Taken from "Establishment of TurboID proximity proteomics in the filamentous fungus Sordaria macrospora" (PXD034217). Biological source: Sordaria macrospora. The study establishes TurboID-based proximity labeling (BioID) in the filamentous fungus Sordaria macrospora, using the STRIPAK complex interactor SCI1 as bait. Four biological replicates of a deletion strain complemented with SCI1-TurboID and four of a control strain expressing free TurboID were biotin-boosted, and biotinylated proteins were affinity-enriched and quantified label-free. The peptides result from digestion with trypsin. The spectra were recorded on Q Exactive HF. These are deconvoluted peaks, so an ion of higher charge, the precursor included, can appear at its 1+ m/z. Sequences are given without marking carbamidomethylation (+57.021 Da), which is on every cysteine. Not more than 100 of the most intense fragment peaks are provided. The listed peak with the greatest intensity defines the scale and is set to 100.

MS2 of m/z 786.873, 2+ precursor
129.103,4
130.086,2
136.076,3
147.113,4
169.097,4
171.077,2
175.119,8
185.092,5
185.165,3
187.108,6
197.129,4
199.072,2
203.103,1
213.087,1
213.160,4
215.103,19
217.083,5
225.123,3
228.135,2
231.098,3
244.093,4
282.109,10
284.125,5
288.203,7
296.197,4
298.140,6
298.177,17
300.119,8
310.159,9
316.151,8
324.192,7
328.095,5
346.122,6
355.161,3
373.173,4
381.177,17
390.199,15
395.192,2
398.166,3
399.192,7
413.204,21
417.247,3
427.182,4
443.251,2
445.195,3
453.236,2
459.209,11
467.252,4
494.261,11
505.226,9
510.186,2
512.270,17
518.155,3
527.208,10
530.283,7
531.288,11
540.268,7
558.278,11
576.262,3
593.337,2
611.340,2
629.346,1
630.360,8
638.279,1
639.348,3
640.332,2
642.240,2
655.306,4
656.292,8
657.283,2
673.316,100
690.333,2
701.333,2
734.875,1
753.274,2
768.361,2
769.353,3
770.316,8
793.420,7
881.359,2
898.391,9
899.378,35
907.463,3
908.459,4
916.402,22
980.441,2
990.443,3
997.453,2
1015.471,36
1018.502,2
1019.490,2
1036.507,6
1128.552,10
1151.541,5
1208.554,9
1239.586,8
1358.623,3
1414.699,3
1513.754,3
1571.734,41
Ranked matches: {"VDTT(fo)LVQDPADNEK": 0.90}
Modified residues: formylation on T4; Explained intensity: 55%; From protein: Uncharacterized protein (SMACR_01282, A0A8S8ZXI4); Protein's organism: Sordaria macrospora; Precursor neutral mass: 1571.731 Da; Order not shown by the fragments: V1-D2, Q7-D8, N12-E13
Annotated peaks:
673.32  y6
1015.47  y9
899.38  y8-17
916.40  y8
215.10  b2
390.20  y3
558.28  b5
459.21  int(DTT(fo)L)
1128.55  y10
527.21  int(PADNE)
505.23  y4
898.39  y8-18
1239.59  y11-18
656.29  y6-17
316.15  b3
530.28  a5
540.27  b5-18
187.11  a2
298.14  b3-18
185.09  int(DP-28)
217.08  int(DT)
284.13  int(DPA)
655.31  y6-18
427.18  b4-18
244.09  int(QD)
129.10  y1-18
147.11  y1
213.16  int(LV)
373.17  y3-17
169.10  int(PA)
231.10  int(TT(fo))
576.26  y5
185.17  int(LV-28)
398.17  int(PADN)
445.20  b4
228.14  int(VQ)
130.09  y1-17
997.45  y9-18
443.25  int(TT(fo)LV)
199.07  int(DT-18)
203.10  int(TT(fo)-28)
213.09  int(DP)